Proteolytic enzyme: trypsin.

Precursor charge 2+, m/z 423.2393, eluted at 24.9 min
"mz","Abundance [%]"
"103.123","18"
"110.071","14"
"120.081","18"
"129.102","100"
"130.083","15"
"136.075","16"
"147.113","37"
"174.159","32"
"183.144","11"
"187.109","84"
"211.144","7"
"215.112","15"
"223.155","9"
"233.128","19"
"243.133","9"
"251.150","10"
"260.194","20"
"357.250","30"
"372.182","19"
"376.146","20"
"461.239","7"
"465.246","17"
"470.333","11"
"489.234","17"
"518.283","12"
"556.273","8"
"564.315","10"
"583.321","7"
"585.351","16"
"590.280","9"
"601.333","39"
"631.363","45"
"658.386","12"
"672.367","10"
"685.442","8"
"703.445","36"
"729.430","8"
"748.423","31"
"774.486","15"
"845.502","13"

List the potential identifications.
- PYDLPIK (high)

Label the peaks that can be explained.
129.102 → y1-H2O
136.075 → immonium Y
147.113 → y1
233.128 → a2
260.194 → y2
357.250 → y3
376.146 → b3
461.239 → a4
470.333 → y4
489.234 → b4
585.351 → y5
748.423 → y6

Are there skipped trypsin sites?
Missed cleavages: none.

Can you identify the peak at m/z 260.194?
m/z 260.194 corresponds to y2, i.e. the last 2 residues (IK), charge 1+.

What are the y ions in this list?
y1, y2, y3, y4, y5 and y6.